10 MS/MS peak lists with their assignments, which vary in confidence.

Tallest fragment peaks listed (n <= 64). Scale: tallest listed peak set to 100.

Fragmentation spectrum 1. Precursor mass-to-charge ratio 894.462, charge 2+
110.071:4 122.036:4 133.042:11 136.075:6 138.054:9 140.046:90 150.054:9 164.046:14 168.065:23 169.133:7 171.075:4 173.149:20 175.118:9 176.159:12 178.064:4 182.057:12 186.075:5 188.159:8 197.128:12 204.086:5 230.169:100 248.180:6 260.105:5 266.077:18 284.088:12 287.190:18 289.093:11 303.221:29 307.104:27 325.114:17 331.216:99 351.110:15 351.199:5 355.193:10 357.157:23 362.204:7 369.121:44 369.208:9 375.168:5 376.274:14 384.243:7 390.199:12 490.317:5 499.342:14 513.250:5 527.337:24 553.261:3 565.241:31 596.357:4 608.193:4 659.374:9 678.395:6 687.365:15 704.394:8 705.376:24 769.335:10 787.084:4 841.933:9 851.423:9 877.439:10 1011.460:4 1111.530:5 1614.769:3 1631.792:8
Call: (+229.16)-C(+57.02)YTDIEVSTNK(+229.16)
P(correct): 80%
Lower-ranked matches: none close
Observed mass: 1786.909 Da
Fragment matches: 133.04 [Imm-C(cam)], 136.08 [Imm-Y], 230.17 [intact tag], 362.20 [a1], 376.27 [y1], 390.20 [b1], 490.32 [y2], 553.26 [b2], 678.40 [y4], 769.34 [b4], 1011.46 [b6]

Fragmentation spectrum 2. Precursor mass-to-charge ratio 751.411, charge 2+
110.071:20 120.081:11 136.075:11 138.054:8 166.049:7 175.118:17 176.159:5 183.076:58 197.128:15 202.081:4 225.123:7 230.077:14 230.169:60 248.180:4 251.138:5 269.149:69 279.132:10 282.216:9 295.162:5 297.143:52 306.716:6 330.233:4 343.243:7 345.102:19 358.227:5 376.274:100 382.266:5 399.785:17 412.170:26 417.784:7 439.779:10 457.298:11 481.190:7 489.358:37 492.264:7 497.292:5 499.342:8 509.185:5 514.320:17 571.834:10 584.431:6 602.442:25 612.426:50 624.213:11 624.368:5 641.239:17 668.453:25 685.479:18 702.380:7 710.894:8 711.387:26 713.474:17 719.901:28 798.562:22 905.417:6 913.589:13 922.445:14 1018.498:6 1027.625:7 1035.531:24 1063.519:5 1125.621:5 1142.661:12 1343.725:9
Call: unidentified
Observed mass: 1500.807 Da

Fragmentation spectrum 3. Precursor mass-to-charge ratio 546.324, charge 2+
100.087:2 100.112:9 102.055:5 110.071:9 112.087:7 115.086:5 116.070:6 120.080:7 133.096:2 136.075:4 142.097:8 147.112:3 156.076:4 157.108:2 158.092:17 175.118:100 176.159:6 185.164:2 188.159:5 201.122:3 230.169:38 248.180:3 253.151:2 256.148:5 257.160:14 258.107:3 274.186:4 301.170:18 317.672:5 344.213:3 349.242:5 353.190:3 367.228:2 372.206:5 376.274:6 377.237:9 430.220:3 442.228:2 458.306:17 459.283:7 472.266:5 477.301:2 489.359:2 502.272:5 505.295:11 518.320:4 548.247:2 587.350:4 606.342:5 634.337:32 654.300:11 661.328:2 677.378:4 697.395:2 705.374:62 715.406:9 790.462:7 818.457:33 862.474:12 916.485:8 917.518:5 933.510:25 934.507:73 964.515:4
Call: (+229.16)-FQEAIVR
P(correct): 90%
Lower-ranked matches: none close
Mods: a TMT 6/10/11-plex tag on the N-terminus; Intensity explained: 59%; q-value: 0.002; Observed mass: 1090.633 Da
Fragment matches: 102.06 [Imm-E], 112.09 [Imm-R-NH3], 120.08 [Imm-F], 157.11 [y1-H2O], 158.09 [y1-NH3], 175.12 [y1], 230.17 [intact tag], 257.16 [y2-NH3], 258.11 [int. QE], 274.19 [y2], 349.24 [a1], 377.24 [b1], 442.23 [int. QEAI], 458.31 [y4], 477.30 [a2], 505.30 [b2], 587.35 [y5], 606.34 [a3], 634.34 [b3], 677.38 [a4], 697.40 [y6-H2O], 705.37 [b4], 715.41 [y6], 790.46 [a5], 818.46 [b5], 917.52 [b6]

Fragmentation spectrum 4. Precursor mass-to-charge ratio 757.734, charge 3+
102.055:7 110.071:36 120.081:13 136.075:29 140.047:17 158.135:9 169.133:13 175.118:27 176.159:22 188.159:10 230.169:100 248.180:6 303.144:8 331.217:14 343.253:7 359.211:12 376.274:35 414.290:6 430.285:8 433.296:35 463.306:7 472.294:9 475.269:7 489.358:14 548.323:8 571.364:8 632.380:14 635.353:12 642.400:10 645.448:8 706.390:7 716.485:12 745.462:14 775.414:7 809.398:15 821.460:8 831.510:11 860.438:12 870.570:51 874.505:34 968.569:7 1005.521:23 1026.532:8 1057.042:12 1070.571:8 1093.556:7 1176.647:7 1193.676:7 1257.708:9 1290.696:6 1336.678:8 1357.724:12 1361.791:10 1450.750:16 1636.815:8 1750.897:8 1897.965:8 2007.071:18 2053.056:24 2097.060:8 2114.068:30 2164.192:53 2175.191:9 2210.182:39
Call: unidentified
Observed mass: 2270.180 Da

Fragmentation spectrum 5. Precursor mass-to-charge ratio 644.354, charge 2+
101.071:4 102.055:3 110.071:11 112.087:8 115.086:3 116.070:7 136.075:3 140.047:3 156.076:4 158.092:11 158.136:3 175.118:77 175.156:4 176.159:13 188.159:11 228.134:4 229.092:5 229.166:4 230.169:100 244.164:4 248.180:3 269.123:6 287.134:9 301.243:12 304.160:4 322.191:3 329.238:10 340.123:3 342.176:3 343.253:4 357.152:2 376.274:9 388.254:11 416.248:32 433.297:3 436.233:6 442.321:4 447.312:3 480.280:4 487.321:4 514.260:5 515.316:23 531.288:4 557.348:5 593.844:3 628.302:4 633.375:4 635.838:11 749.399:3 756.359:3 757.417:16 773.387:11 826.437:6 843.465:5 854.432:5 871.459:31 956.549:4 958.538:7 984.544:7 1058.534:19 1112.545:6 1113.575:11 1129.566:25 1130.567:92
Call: (+229.16)-WVQNNIER
P(correct): 85%
Lower-ranked matches: none close
Mods: a TMT 6/10/11-plex tag on the N-terminus; Intensity explained: 56%; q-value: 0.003; Observed mass: 1286.693 Da
Fragment matches: 101.07 [Imm-Q], 102.06 [Imm-E], 112.09 [Imm-R-NH3], 158.09 [y1-NH3], 175.12 [y1], 230.17 [intact tag], 287.13 [y2-NH3], 304.16 [y2], 342.18 [int. VQN], 357.15 [int. QNN], 388.25 [a1], 416.25 [b1], 487.32 [a2], 514.26 [y4-NH3], 515.32 [b2], 531.29 [y4], 628.30 [y5-NH3], 635.84 [precursor-NH3^2], 756.36 [y6-NH3], 757.42 [b4], 773.39 [y6], 843.47 [a5], 854.43 [b5-NH3], 871.46 [b5], 956.55 [a6], 984.54 [b6], 1113.58 [b7]

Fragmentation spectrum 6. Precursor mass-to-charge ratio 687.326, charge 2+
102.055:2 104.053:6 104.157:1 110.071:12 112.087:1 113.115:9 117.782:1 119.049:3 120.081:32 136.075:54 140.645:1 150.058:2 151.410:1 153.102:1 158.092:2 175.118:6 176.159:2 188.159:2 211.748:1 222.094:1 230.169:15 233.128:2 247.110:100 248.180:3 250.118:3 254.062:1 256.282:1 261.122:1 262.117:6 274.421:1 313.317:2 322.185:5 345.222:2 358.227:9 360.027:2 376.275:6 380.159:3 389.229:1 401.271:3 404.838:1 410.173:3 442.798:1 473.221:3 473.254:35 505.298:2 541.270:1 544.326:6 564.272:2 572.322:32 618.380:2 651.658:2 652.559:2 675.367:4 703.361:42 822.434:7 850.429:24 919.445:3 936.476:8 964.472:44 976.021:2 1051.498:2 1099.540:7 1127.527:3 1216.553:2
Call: (+229.16)-QDVMFNYPM
P(correct): 95%
Lower-ranked matches: none close
Mods: a TMT 6/10/11-plex tag on the N-terminus; Intensity explained: 81%; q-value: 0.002; Observed mass: 1372.637 Da
Fragment matches: 104.05 [Imm-M], 120.08 [Imm-F], 136.08 [Imm-Y], 150.06 [y1], 230.17 [intact tag], 233.13 [int. YP-CO], 247.11 [y2], 261.12 [int. YP], 262.12 [int. FN], 358.23 [b1], 410.17 [y3], 473.25 [b2], 544.33 [a3], 572.32 [b3], 675.37 [a4], 703.36 [b4], 822.43 [a5], 850.43 [b5], 936.48 [a6], 964.47 [b6], 1099.54 [a7], 1127.53 [b7]

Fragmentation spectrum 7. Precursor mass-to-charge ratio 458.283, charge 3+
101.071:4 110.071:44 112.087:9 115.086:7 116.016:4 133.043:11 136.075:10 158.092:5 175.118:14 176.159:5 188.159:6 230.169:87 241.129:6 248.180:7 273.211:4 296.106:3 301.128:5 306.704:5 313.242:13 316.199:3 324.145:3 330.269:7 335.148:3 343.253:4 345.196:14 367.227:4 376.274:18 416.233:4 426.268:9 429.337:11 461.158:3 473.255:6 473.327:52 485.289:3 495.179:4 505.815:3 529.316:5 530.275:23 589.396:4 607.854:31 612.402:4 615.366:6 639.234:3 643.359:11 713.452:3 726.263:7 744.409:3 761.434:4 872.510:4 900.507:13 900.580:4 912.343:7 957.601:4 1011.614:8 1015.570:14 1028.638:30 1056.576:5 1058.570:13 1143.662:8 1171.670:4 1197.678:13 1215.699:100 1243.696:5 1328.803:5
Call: (+229.16)-DQLRTGPK(+229.16)
P(correct): 65%
Lower-ranked matches: none close
Observed mass: 1371.827 Da
Fragment matches: 101.07 [Imm-Q], 112.09 [Imm-R-NH3], 230.17 [intact tag], 316.20 [y4^2], 345.20 [b1], 376.27 [y1], 473.26 [b2], 473.33 [y2], 505.82 [y7-H2O^2], 872.51 [a6], 900.51 [b6], 900.58 [y6], 1011.61 [y7-NH3], 1028.64 [y7]

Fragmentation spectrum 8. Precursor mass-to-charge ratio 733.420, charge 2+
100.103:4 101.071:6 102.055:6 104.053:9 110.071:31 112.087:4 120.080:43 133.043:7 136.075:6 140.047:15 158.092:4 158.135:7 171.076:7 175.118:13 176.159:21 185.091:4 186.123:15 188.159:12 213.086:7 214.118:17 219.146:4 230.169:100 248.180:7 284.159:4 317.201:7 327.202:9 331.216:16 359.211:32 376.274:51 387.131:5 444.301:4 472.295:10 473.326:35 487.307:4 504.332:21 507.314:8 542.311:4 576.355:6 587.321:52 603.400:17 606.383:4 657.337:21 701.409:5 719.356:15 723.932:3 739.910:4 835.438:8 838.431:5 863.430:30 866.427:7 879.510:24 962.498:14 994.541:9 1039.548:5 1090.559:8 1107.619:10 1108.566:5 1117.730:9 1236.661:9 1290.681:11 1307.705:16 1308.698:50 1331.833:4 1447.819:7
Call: (+229.16)-ELDFEVQK(+229.16)
P(correct): 85%
Lower-ranked matches: none close
Mods: a TMT 6/10/11-plex tag on the N-terminus and a TMT 6/10/11-plex tag on K8; Intensity explained: 51%; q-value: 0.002; Observed mass: 1464.825 Da
Fragment matches: 101.07 [Imm-Q], 102.06 [Imm-E], 120.08 [Imm-F], 230.17 [intact tag], 331.22 [a1], 359.21 [b1], 376.27 [y1], 444.30 [a2], 472.30 [b2], 487.31 [y2-NH3], 504.33 [y2], 587.32 [b3], 603.40 [y3], 835.44 [a5], 863.43 [b5], 879.51 [y5], 962.50 [b6], 994.54 [y6], 1090.56 [b7], 1107.62 [y7]

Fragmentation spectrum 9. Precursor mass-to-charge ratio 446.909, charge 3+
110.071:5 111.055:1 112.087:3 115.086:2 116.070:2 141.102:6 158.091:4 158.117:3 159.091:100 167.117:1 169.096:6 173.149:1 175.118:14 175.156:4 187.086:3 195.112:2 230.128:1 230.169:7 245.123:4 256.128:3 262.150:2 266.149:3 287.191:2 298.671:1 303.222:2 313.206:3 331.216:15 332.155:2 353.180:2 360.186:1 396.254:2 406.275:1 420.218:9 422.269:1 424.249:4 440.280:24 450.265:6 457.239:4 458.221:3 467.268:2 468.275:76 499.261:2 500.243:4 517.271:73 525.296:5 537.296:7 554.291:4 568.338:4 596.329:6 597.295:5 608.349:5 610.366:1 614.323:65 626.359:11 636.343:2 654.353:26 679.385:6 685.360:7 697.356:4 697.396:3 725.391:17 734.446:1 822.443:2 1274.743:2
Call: (+229.16)-THWAPPASSR
P(correct): 99%
Lower-ranked matches: none close
Mods: a TMT 6/10/11-plex tag on the N-terminus; Intensity explained: 86%; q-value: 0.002; Observed mass: 1337.705 Da
Fragment matches: 110.07 [Imm-H], 112.09 [Imm-R-NH3], 141.10 [int. AP-CO], 158.09 [y1-NH3], 159.09 [Imm-W], 167.12 [int. PP-CO], 169.10 [int. AP], 175.12 [y1], 195.11 [int. PP], 230.17 [intact tag], 245.12 [y2-NH3], 256.13 [int. PAS], 262.15 [y2], 266.15 [int. APP], 303.22 [a1], 331.22 [b1], 332.16 [y3-NH3], 353.18 [int. PPAS], 420.22 [y4], 440.28 [a2], 450.27 [b2-H2O], 468.28 [b2], 499.26 [y5-H2O], 500.24 [y5-NH3], 517.27 [y5], 597.30 [y6-NH3], 614.32 [y6], 626.36 [a3], 636.34 [b3-H2O], 654.35 [b3], 685.36 [y7], 697.40 [a4], 725.39 [b4], 822.44 [b5]

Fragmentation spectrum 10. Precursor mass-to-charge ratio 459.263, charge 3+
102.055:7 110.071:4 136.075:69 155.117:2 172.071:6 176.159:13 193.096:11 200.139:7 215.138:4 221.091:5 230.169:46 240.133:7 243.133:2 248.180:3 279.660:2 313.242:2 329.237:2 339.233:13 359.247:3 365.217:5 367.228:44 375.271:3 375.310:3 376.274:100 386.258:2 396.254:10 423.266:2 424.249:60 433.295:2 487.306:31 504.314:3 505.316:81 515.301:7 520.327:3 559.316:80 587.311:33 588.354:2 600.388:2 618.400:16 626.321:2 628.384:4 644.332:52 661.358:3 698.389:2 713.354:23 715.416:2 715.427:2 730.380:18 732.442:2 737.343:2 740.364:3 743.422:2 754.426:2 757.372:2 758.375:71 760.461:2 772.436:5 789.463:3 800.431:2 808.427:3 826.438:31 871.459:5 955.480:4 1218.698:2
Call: (+229.16)-HGYGNLEK(+229.16)
P(correct): 99%
Lower-ranked matches: none close
Mods: a TMT 6/10/11-plex tag on the N-terminus and a TMT 6/10/11-plex tag on K8; Intensity explained: 84%; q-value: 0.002; Observed mass: 1374.767 Da
Fragment matches: 102.06 [Imm-E], 110.07 [Imm-H], 136.08 [Imm-Y], 172.07 [int. GN], 193.10 [int. GY-CO], 215.14 [int. LE-CO], 221.09 [int. GY], 230.17 [intact tag], 243.13 [int. LE], 339.23 [a1], 359.25 [y1-NH3], 367.23 [b1], 376.27 [y1], 396.25 [a2], 424.25 [b2], 487.31 [y2-H2O], 505.32 [y2], 559.32 [a3], 587.31 [b3], 600.39 [y3-H2O], 618.40 [y3], 626.32 [b4-H2O], 644.33 [b4], 715.42 [y4-NH3], 730.38 [a5], 732.44 [y4], 740.36 [b5-H2O], 758.38 [b5], 772.44 [y5-NH3], 789.46 [y5], 871.46 [b6]

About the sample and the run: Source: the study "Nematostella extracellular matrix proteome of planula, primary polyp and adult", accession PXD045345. Source organism: Nematostella vectensis. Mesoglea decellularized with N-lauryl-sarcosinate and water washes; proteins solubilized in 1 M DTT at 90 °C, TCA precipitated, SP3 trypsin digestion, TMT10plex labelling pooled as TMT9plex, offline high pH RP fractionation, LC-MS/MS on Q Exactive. Digestion enzyme: trypsin. Note that the instrument was Q Exactive.